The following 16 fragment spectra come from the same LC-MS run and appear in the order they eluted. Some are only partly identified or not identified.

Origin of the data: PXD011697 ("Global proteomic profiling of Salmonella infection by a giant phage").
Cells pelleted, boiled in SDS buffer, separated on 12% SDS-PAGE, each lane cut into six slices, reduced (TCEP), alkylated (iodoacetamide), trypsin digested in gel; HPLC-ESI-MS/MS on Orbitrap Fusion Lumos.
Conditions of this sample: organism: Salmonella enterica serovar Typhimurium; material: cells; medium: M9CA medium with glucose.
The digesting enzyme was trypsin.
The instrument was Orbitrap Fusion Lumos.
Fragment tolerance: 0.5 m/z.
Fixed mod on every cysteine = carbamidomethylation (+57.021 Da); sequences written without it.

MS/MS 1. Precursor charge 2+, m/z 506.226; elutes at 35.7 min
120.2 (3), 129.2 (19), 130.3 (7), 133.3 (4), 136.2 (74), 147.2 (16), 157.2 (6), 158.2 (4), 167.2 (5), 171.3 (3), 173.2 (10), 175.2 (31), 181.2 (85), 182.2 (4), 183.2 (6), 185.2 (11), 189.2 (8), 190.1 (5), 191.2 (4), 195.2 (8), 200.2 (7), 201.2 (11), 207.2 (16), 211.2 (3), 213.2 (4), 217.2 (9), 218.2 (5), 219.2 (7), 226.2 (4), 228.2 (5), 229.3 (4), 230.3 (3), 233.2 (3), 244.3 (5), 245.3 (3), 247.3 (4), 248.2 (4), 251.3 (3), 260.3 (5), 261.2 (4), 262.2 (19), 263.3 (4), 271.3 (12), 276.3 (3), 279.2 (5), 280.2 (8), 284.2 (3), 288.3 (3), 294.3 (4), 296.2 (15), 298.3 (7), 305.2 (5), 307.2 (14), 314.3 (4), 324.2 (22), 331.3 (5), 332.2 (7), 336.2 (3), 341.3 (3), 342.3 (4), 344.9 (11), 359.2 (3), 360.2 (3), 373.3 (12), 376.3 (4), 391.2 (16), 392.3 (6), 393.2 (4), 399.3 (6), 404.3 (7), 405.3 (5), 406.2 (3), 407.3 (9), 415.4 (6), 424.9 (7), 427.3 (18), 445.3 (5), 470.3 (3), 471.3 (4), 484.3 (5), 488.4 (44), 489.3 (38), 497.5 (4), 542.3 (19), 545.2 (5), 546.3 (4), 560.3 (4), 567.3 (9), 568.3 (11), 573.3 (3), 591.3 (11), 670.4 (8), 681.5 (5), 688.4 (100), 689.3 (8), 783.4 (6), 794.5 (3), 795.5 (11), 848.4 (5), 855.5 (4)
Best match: YCPSIEDK
Reliability: 0.90
Mods: only the fixed ones; Intensity explained: 28%; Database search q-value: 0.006; Observed mass: 1010.437 Da
Explained peaks:
688.4,y6
324.2,b2
129.2,y1-H2O
262.2,y2
391.2,y3
147.2,y1
296.2,a2 or y5^2+
307.2,b2-NH3
373.3,y3-H2O
591.3,y5
344.9,y6^2+
670.4,y6-H2O
689.3,y6 13C
392.3,y3 13C
573.3,y5-H2O

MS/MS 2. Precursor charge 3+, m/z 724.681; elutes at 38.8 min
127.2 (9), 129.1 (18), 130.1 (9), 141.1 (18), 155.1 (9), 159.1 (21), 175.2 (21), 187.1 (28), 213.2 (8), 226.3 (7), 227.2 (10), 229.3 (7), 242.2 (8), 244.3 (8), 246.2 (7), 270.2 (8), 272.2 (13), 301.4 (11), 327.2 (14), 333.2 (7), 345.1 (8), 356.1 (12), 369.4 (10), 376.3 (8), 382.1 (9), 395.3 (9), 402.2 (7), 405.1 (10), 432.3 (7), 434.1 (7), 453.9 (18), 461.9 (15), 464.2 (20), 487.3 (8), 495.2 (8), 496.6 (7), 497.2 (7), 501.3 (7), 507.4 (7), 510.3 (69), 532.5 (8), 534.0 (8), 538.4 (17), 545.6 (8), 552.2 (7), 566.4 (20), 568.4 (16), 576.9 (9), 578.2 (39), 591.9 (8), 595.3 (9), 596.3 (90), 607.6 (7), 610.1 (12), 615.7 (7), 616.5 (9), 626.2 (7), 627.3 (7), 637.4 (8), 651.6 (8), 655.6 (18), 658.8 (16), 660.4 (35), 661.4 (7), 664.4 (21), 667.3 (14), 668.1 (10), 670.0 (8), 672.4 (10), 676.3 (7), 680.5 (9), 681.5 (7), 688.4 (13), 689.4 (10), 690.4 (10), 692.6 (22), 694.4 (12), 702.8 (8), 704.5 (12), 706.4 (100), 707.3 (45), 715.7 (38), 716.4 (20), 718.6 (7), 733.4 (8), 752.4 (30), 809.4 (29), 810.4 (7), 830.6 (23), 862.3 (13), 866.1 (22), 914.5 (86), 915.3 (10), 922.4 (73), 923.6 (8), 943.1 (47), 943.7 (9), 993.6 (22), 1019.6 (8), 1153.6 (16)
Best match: no confident match
Observed mass: 2171.021 Da

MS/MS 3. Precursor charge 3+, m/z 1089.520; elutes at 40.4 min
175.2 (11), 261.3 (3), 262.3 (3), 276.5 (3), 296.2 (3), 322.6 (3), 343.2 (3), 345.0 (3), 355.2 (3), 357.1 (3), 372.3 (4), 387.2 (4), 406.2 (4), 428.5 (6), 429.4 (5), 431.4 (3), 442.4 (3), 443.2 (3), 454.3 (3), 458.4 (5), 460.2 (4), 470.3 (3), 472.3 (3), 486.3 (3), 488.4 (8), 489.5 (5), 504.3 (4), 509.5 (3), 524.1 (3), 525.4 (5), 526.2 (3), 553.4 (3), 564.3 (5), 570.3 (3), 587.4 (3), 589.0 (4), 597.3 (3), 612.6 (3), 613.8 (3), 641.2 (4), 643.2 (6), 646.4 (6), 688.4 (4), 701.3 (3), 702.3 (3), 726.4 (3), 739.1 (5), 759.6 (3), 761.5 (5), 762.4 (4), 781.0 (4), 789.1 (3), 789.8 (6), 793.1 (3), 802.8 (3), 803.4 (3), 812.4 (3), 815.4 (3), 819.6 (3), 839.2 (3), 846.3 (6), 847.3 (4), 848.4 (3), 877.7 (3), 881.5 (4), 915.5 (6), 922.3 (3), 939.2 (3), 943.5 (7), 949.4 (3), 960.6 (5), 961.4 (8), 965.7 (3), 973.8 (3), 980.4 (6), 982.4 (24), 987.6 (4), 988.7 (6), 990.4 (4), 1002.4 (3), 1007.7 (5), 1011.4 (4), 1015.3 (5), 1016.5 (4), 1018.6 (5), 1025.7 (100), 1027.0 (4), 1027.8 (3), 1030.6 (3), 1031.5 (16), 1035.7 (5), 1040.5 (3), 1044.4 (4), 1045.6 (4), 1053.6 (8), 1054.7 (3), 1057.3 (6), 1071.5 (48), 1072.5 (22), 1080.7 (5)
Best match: no reliable match
Observed mass: 3265.538 Da

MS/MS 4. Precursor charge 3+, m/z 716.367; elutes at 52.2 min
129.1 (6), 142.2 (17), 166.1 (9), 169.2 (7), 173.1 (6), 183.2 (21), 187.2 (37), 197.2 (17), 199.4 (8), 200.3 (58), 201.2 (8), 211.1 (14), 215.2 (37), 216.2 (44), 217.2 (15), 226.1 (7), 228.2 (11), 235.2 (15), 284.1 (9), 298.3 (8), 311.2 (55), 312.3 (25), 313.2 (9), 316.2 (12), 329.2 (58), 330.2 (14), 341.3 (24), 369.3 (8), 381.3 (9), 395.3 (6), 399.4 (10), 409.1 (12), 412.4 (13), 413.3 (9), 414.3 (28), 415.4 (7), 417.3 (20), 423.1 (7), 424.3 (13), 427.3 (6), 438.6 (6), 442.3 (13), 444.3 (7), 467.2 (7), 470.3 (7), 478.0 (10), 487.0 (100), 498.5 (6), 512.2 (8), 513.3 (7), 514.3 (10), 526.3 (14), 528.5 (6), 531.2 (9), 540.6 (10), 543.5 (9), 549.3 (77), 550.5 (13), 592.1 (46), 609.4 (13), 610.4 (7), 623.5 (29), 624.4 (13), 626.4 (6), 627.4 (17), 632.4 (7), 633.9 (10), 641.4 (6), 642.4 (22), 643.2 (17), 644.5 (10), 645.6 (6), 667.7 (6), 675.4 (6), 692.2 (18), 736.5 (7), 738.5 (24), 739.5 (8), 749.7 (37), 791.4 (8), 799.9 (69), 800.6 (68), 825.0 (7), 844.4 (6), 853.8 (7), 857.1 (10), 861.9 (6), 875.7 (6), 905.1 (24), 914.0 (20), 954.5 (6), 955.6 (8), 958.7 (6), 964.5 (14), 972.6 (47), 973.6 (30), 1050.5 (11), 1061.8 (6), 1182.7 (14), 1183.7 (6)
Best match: no reliable match
Observed mass: 2146.079 Da

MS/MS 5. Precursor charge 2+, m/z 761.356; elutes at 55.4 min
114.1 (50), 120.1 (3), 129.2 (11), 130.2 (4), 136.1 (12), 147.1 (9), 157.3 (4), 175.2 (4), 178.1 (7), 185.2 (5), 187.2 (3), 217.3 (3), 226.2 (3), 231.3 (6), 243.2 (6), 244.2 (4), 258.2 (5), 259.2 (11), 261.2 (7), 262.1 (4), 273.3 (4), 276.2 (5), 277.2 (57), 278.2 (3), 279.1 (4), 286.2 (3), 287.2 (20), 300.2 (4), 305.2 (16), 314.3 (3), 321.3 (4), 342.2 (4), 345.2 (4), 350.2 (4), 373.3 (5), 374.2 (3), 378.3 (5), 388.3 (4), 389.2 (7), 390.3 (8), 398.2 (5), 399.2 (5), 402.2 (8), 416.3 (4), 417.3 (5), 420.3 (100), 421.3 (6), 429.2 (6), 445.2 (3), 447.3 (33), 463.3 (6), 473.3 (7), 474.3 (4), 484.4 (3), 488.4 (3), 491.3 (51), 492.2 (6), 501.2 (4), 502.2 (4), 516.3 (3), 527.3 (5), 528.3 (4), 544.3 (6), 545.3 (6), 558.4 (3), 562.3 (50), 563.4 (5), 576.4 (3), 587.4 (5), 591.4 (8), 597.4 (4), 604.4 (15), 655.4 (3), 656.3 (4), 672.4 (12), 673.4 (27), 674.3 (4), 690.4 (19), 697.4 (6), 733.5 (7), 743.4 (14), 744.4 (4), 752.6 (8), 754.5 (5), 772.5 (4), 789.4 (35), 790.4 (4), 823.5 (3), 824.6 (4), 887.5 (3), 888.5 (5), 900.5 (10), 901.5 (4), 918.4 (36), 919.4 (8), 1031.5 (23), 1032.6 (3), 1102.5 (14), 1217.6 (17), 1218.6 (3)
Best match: not identified
Observed mass: 1520.697 Da

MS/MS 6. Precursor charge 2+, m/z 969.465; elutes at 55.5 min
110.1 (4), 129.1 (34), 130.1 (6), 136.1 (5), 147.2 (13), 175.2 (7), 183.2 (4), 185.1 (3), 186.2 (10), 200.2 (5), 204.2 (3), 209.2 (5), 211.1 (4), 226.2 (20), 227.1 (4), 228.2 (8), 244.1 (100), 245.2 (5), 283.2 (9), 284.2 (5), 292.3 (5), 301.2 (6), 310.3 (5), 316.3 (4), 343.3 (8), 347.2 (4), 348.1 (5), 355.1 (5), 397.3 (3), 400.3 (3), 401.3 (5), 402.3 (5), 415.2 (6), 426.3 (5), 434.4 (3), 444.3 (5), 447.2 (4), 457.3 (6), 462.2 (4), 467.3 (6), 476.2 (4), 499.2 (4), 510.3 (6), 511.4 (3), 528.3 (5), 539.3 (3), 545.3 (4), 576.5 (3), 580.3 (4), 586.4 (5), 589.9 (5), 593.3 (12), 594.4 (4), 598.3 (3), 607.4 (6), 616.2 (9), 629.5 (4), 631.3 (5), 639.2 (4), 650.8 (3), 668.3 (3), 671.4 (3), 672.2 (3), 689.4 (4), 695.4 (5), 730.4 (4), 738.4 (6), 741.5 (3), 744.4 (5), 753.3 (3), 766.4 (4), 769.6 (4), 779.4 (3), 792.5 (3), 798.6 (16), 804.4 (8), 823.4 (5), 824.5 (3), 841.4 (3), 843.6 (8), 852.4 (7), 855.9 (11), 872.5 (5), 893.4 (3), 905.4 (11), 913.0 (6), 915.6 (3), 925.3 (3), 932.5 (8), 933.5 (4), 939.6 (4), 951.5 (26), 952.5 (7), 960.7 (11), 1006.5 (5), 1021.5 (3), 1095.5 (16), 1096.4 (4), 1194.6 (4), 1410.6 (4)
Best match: DKHYDLSFKEM[Oxidation]MIHK
Reliability: 0.80
Observed mass: 1936.915 Da
Explained peaks:
244.1,b2
129.1,y1-H2O
226.2,b2-H2O
147.2,y1
960.7,precursor-H2O^2+
804.4,y6
932.5,y7
510.3,y4-H2O
136.1,immonium Y
744.4,a6
1006.5,b8
528.3,y4
933.5,y7 13C
110.1,immonium H
1410.6,b11
841.4,b7-H2O
397.3,y3

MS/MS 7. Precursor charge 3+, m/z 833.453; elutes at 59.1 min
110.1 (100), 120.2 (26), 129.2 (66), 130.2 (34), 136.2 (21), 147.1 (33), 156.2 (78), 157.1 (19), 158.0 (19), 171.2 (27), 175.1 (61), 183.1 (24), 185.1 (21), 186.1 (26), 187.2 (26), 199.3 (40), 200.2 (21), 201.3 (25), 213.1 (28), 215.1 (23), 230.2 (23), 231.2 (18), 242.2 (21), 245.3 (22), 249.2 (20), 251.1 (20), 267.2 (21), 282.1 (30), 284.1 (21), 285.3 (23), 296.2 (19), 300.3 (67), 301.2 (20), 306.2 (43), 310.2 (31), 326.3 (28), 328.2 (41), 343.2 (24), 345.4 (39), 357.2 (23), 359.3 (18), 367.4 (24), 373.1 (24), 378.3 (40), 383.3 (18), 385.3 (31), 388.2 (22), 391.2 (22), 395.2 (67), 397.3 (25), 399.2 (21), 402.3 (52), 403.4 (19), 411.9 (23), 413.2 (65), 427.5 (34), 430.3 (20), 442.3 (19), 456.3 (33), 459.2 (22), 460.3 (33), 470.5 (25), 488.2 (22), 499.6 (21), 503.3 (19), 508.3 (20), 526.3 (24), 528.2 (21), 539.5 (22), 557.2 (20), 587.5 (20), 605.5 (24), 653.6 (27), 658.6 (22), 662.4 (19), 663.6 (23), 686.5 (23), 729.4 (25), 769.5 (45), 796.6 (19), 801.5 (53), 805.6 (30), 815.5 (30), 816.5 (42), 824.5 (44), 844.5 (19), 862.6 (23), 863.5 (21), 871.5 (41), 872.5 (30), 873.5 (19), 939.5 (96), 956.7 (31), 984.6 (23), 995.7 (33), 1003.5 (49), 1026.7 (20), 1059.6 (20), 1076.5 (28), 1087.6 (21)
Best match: GNEQQVNLDKLTVAALEGKTELK
Reliability: 0.25
Observed mass: 2497.337 Da
Explained peaks:
129.2,y1-H2O
147.1,y1
242.2,y2-H2O
557.2,b5
1059.6,y10

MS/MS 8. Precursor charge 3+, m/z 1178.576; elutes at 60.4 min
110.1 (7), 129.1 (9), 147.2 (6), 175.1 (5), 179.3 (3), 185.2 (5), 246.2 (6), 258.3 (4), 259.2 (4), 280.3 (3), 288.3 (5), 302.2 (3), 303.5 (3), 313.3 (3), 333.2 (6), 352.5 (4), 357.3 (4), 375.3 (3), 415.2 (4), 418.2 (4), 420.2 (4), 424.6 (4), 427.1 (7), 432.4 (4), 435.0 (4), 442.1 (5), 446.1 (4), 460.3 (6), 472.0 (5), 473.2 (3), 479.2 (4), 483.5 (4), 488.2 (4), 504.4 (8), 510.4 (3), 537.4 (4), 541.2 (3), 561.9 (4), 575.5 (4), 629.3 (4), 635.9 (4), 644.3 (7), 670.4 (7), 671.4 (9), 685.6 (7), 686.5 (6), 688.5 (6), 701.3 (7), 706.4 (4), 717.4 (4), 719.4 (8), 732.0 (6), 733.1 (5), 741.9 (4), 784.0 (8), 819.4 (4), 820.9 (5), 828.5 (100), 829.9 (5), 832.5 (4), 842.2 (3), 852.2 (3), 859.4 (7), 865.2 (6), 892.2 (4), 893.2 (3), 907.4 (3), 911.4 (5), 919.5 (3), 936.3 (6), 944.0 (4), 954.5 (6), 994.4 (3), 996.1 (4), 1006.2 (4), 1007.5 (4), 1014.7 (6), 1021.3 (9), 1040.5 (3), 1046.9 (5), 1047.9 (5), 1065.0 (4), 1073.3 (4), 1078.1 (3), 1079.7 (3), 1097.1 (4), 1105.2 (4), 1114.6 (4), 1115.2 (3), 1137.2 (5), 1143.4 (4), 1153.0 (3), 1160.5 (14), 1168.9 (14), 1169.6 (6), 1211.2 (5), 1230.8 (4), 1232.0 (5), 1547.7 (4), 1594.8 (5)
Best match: no peptide assigned
Observed mass: 3532.706 Da

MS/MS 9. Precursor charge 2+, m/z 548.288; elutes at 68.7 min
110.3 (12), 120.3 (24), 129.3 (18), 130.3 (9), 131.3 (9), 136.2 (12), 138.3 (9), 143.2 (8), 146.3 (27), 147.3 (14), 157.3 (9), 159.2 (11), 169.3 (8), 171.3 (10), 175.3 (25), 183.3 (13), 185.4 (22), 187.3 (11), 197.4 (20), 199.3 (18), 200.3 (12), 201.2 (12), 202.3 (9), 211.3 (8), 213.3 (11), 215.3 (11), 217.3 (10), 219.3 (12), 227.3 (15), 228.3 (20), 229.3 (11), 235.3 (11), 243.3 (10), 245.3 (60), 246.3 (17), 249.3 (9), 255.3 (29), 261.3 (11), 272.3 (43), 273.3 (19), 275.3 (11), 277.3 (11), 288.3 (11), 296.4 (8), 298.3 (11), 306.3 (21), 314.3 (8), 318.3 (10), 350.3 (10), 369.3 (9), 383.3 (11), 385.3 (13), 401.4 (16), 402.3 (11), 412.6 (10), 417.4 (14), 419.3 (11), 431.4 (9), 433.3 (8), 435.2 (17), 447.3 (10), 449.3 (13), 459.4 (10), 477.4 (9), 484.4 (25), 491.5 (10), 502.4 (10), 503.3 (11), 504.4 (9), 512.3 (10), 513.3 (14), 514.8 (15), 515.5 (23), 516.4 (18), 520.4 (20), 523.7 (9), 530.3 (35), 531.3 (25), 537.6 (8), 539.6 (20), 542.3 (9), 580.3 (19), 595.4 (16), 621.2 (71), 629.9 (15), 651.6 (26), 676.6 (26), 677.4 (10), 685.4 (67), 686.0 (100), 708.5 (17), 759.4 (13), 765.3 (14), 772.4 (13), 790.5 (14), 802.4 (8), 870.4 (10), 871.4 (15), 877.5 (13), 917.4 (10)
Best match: no peptide assigned
Observed mass: 1094.561 Da

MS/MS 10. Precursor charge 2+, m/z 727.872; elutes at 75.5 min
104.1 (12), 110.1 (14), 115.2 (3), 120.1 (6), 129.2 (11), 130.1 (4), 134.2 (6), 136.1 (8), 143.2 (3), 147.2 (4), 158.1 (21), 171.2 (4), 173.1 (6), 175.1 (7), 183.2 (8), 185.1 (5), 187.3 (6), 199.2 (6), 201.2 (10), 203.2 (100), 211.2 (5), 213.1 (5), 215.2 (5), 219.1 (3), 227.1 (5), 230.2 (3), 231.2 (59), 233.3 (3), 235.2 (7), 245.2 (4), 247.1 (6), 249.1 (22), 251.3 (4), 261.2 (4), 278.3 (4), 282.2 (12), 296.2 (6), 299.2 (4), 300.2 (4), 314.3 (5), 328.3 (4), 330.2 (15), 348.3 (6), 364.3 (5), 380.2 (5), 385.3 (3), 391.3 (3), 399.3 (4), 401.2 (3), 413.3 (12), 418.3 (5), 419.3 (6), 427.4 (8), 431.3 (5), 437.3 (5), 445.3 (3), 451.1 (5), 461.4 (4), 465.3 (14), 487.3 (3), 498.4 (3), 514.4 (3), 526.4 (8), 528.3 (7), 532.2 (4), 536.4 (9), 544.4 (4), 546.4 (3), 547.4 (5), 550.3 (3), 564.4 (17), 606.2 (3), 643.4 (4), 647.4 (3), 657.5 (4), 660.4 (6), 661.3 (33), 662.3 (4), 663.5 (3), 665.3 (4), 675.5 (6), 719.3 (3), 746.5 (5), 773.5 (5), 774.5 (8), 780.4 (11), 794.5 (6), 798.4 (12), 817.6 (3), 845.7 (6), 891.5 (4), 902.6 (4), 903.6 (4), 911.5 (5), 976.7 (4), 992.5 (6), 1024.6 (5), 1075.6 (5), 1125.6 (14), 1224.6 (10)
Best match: unknown
Observed mass: 1453.729 Da

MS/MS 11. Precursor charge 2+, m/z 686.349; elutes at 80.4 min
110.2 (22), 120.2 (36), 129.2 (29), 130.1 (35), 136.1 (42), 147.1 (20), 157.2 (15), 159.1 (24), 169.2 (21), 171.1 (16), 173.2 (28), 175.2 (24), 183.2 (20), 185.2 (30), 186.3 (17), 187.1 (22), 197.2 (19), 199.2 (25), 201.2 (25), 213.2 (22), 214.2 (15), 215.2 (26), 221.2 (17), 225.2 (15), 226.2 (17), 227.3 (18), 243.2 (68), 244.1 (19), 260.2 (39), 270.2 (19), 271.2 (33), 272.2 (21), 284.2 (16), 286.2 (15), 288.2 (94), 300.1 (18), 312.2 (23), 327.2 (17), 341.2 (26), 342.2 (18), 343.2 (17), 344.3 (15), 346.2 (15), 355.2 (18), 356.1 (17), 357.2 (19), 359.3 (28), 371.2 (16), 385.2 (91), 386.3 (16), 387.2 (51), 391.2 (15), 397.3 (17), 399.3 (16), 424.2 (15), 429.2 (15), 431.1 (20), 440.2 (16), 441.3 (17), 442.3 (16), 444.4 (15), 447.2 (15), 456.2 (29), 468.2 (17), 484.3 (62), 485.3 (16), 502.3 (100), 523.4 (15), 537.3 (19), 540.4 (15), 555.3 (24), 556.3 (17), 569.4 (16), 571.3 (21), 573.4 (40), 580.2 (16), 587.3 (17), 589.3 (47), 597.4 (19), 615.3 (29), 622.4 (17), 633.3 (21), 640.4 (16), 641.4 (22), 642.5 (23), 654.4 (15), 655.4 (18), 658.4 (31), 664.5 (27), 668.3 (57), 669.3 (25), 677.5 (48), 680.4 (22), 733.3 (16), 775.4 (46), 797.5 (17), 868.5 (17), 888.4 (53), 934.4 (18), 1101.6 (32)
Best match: QDPDIVMVGEIR
Reliability: 0.90
Mods: none; Intensity explained: 17%; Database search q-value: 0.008; Observed mass: 1370.683 Da
Explained peaks:
288.2,y2
668.3,b6
677.5,precursor-H2O^2+
573.4,y5
456.2,b4
341.2,b3
669.3,b6 13C
175.2,y1
270.2,y2-H2O
226.2,b2-H2O
569.4,b5
399.3,y3-H2O
157.2,y1-H2O

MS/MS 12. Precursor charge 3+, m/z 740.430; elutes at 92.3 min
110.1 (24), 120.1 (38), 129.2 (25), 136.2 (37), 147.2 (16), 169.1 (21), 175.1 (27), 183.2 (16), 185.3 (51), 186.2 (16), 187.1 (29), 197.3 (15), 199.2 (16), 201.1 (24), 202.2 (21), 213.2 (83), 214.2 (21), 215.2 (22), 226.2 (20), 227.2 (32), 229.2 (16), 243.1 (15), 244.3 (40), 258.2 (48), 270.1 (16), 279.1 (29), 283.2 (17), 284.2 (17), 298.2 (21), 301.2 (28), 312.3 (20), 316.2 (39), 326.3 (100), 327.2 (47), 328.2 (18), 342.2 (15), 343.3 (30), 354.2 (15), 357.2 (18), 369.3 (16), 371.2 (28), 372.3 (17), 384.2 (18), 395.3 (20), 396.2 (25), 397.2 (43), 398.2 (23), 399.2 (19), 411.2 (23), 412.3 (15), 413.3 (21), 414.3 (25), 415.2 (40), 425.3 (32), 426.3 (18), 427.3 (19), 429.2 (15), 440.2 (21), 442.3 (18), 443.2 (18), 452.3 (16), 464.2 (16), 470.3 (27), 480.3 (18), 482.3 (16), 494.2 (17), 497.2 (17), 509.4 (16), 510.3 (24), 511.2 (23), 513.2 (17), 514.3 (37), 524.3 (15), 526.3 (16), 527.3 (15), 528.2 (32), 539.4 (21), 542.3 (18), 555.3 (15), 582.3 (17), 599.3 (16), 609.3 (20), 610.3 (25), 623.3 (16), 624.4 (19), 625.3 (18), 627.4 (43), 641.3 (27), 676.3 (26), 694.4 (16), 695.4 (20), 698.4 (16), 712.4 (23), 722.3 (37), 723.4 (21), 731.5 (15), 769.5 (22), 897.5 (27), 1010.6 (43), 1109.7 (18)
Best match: not identified
Observed mass: 2218.268 Da

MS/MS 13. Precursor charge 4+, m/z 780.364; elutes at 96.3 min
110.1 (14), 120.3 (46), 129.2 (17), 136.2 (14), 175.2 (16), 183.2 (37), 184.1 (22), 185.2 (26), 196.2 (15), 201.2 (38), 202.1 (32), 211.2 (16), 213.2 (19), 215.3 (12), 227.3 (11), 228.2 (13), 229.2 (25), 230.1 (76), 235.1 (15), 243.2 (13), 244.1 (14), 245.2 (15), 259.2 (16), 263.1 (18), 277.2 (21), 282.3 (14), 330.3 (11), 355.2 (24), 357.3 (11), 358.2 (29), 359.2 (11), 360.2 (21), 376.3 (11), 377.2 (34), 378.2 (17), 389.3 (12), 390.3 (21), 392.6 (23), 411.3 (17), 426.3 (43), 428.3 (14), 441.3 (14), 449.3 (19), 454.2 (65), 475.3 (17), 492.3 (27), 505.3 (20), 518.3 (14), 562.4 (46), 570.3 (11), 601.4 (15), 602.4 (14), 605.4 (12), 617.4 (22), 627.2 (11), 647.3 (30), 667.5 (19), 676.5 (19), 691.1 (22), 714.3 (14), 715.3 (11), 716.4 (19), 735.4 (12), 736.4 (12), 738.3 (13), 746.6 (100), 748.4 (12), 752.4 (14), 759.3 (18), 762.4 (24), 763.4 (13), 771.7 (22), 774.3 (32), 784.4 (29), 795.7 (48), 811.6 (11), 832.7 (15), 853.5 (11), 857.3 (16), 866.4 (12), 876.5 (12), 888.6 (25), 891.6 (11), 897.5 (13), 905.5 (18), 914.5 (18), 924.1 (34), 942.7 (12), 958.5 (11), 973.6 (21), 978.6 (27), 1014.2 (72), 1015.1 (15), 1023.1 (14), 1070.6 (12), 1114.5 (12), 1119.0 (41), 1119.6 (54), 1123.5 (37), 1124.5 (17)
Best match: no peptide assigned
Observed mass: 3117.427 Da

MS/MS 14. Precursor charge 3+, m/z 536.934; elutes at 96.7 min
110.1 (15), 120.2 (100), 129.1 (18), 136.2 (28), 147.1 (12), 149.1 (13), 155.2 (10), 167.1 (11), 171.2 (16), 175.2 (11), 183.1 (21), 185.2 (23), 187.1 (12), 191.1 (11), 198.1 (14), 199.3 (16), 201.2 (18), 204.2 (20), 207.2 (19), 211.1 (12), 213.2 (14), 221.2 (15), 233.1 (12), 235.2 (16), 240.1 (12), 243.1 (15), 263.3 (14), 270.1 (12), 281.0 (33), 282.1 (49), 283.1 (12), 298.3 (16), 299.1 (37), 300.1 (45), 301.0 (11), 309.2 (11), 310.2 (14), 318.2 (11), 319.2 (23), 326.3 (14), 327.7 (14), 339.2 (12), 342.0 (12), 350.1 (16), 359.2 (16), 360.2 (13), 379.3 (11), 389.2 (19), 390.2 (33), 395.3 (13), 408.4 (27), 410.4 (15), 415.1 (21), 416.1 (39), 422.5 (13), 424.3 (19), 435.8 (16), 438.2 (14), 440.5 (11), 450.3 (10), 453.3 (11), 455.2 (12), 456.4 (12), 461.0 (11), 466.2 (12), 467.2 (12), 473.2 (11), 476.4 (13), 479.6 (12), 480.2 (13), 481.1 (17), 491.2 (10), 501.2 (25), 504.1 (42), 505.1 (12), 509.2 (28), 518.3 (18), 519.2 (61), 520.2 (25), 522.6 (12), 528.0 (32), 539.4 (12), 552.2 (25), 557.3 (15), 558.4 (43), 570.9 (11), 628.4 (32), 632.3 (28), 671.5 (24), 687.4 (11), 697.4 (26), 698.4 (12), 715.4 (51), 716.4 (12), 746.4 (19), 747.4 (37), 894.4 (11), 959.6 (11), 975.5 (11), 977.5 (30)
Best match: no peptide assigned
Observed mass: 1607.780 Da

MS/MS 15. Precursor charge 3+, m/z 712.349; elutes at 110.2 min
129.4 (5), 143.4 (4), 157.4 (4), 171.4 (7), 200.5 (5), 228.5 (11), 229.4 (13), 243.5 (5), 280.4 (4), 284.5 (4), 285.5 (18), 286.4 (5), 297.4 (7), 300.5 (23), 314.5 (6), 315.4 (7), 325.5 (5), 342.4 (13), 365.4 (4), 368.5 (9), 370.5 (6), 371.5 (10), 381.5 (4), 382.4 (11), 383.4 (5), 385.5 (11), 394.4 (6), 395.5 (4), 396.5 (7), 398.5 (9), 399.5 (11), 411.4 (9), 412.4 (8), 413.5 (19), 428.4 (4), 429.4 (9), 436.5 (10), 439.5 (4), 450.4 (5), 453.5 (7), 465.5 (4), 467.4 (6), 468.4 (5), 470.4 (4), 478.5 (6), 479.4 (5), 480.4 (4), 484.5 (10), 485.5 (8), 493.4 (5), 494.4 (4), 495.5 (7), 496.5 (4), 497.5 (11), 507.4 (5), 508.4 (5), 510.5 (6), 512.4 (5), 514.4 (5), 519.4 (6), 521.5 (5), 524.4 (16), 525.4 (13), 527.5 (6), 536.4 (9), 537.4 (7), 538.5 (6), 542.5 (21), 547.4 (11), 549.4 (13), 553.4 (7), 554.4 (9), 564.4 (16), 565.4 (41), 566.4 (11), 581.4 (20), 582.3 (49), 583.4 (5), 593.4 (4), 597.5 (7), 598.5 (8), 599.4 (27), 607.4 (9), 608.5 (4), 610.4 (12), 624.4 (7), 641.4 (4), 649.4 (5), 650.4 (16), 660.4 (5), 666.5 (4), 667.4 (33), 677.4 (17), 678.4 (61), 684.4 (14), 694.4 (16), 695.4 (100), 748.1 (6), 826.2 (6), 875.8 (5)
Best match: not identified
Observed mass: 2134.025 Da

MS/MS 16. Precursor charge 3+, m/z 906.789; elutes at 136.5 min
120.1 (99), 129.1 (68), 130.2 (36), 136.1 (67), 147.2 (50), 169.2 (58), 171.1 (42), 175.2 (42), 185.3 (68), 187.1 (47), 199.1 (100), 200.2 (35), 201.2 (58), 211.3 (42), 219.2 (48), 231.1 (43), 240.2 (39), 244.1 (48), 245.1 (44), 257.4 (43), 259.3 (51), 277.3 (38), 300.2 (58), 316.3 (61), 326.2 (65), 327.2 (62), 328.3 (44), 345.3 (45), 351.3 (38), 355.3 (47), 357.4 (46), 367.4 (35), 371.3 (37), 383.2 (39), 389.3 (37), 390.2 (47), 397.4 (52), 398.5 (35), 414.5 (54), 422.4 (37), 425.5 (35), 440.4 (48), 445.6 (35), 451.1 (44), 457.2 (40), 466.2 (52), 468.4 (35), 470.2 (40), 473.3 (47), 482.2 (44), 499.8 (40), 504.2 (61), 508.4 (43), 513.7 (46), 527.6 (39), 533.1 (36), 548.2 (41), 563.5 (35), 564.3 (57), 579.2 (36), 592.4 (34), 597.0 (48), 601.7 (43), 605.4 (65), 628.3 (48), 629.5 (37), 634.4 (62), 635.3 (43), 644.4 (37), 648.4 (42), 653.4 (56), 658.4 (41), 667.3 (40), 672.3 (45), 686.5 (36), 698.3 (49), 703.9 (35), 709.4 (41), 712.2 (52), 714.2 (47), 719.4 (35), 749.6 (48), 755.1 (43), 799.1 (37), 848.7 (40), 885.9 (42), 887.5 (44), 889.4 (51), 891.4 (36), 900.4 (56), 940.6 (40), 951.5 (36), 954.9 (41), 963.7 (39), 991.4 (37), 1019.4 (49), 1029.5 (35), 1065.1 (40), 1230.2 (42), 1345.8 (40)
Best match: no confident match
Observed mass: 2717.345 Da